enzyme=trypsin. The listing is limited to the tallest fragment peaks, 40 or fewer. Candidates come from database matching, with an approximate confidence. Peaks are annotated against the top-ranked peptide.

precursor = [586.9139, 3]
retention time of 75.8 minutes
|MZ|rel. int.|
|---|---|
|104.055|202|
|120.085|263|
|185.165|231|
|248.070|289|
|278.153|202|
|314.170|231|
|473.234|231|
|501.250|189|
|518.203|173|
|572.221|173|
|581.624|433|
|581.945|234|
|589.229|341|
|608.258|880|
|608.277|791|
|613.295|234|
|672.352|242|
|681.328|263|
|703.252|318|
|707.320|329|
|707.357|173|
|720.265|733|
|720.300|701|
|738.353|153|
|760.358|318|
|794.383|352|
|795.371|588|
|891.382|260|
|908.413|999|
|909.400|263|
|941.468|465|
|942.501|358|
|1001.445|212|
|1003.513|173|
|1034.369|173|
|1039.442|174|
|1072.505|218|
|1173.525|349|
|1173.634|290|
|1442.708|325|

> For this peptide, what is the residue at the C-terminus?
Lysine (K)

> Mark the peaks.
{"278.15": "y2", "608.28": "y5", "794.38": "y7", "908.41": "y8", "1039.44": "y9", "248.07": "b2", "589.23": "b5", "891.38": "y8-NH3", "572.22": "b5-NH3", "703.25": "b6-NH3", "1034.37": "b9-H2O", "104.06": "Imm-M"}

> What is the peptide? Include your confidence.
  SC[+57.0215]NLNMMNSVSQDMK: 99%

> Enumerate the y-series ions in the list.
y2, y5, y7, y8 and y9.

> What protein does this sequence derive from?
Myoferlin (D915_000973, A0A4E0RXP6), residues 1423 to 1437.

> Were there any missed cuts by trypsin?
Missed cleavages: none.